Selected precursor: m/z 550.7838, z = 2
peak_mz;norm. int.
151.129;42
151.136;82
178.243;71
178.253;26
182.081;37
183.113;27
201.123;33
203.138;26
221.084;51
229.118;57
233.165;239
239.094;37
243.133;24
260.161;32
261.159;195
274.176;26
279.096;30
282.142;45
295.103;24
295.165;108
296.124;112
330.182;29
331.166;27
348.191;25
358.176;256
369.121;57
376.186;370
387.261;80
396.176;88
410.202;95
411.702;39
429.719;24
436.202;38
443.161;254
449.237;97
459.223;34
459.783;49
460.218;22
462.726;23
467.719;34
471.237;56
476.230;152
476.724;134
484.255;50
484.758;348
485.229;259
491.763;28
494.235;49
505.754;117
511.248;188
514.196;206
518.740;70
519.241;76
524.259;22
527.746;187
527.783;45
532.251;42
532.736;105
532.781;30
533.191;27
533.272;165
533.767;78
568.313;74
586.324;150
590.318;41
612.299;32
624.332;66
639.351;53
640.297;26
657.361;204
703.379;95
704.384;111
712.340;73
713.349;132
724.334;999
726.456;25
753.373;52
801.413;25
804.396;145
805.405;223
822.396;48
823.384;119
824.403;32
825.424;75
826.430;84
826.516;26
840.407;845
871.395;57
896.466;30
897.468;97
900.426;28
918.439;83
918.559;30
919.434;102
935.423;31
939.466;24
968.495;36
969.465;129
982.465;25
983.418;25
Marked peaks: b2-H2O = 183.11, b2 = 201.12, y2 = 261.16, b3-H2O = 330.18, y3-NH3 = 331.17, b3 = 348.19, b8++ = 484.76, y4 = 511.25, b5 = 590.32, y5 = 640.30, b6 = 753.37, b7-H2O = 822.40, b7 = 840.41, b8 = 968.50
Proposed peptides:
1. SLFLEYSKN [0.80]
2. FISYSSLGNI [0.15]
Probable second peptide in the scan: EVFPLAM(+15.99)NY/2 at m/z 550.26, with y1 = 182.08, b2 = 229.12, y2 = 296.12, b3 = 376.19, y3 = 443.16, y4 = 514.20, b5 = 586.32, b6 = 657.36, y6 = 724.33, b7 = 804.40, y7 = 871.40, b8 = 918.44

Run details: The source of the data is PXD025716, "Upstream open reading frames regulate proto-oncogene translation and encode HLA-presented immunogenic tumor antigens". organism=Homo sapiens. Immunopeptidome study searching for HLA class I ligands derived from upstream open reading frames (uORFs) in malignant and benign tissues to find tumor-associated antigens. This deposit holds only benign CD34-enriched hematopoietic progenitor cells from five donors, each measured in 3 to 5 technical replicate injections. The sample: material: CD34-enriched hematopoietic progenitor cells from mobilized blood; clinical group: benign (no hematological malignancy); extract: HLA class I peptides (W6/32 immunoaffinity); method: nano-LC-MS/MS, Orbitrap Fusion Lumos, CID, positive. The peptides were analyzed without enzymatic digestion. Note that fragmentation was by CID.